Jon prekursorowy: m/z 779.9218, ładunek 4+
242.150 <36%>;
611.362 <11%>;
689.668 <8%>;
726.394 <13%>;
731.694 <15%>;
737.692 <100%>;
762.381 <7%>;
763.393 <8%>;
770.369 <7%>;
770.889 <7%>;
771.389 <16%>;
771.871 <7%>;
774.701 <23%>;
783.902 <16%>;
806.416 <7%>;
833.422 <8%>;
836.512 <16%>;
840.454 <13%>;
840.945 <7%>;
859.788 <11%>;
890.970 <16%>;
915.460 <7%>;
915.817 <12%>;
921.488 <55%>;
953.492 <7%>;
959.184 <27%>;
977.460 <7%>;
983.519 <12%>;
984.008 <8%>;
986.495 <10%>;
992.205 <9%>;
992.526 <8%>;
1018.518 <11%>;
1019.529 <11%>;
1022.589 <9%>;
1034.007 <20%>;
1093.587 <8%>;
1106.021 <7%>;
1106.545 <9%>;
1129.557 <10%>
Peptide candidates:
- AAVLGENGRVLAGQTLDINMAGEPKPNRPK [0.90]
Chemical formula: C133H226N42O42S
Explained intensity: 39%
Backbone bonds with an ion: 11 of 29
Protein match: RNA-binding protein Raly (Raly, Q64012)
Position in protein: 70-99
Taxon: Mus musculus
Precursor neutral mass: 3115.658 Da
Residues the ladder does not order: G5-A12, G13-Q14, I18-A21, G22-E23, P24-K25, P26-K30
Annotated peaks:
242.150 <36%> b(3);
611.362 <11%> y(5);
689.668 <8%> unassigned;
726.394 <13%> y(13)²⁺;
731.694 <15%> unassigned;
737.692 <100%> unassigned;
762.381 <7%> unassigned;
763.393 <8%> unassigned;
770.369 <7%> unassigned;
770.889 <7%> unassigned;
771.389 <16%> unassigned;
771.871 <7%> unassigned;
774.701 <23%> unassigned;
783.902 <16%> y(14)²⁺;
806.416 <7%> unassigned;
833.422 <8%> unassigned;
836.512 <16%> y(7);
840.454 <13%> y(15)²⁺;
840.945 <7%> unassigned;
859.788 <11%> unassigned;
890.970 <16%> y(16)²⁺;
915.460 <7%> unassigned;
915.817 <12%> unassigned;
921.488 <55%> y(26)³⁺;
953.492 <7%> unassigned;
959.184 <27%> y(27)³⁺;
977.460 <7%> unassigned;
983.519 <12%> y(18)²⁺;
984.008 <8%> unassigned;
986.495 <10%> unassigned;
992.205 <9%> y(28)³⁺;
992.526 <8%> unassigned;
1018.518 <11%> unassigned;
1019.529 <11%> unassigned;
1022.589 <9%> y(9);
1034.007 <20%> unassigned;
1093.587 <8%> unassigned;
1106.021 <7%> unassigned;
1106.545 <9%> unassigned;
1129.557 <10%> unassigned

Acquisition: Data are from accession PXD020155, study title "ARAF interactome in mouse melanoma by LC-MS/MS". organism=Mus musculus. Sample details: strain: NRAS-mutated mouse melanoma cells; material: cultured melanoma cells; medium: HAM F-12 with 10% fetal bovine serum; extract: anti-ARAF immunoprecipitation, on-bead tryptic digest. Cleaved with trypsin. Data were collected with HCD fragmentation on Q Exactive HF-X.